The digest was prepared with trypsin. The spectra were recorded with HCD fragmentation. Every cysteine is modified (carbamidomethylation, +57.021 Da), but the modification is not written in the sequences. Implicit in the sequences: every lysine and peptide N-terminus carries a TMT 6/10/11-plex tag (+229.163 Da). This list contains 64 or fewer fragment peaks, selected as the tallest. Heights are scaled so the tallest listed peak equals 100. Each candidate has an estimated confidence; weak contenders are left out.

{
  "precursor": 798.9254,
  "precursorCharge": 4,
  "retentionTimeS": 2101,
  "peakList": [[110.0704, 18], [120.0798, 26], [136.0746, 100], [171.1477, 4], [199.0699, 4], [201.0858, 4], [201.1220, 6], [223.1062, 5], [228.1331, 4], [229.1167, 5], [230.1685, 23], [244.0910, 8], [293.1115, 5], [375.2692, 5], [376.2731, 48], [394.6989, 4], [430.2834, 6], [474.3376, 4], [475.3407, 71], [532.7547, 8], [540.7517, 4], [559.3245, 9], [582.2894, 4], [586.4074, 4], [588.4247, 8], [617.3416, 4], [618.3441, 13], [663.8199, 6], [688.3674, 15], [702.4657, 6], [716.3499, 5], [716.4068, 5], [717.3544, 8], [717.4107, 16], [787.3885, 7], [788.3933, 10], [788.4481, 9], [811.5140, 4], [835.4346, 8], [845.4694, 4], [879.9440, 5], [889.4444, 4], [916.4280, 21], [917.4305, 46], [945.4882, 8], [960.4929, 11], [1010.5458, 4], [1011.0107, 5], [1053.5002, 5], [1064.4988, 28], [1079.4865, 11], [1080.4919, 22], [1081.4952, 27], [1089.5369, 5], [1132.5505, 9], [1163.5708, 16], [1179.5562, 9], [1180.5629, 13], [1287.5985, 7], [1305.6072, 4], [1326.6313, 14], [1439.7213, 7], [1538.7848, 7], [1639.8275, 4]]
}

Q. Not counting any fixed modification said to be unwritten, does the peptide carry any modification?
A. The answer is no.

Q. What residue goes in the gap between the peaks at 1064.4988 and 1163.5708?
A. The gap equals 99.0720 and corresponds to valine (V), which has a residue mass of 99.0684.

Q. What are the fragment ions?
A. y1 +K at 376.2731 | y2 +V at 475.3407 | y3 +I at 588.4247 | y4 +N at 702.4657 | b2 +SL at 430.2834 | b3 +E at 559.3245 | b4 +E at 688.3674 | b5 +F at 835.4346 | b7 +ND at 1064.4988 | b8 +V at 1163.5708 | b9 +Y at 1326.6313 | b10 +L at 1439.7213 | b11 +V at 1538.7848 | b12 +T at 1639.8275 | b14²⁺ +HL at 945.4882 | b15²⁺ +M at 1011.0107 | b18²⁺ +GAD at 1132.5505 | b13-H2O²⁺ at 879.9440 | int. VT at 201.1220 | int. LN at 228.1331 | int. DL at 229.1167 | int. GAD at 244.0910 | immonium H at 110.0704 | immonium F at 120.0798 | immonium Y at 136.0746 | cleaved tag at 230.1685

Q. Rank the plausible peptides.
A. SLEEFNDVYLVTHLMGADLNNIVK
Probability correct: 99%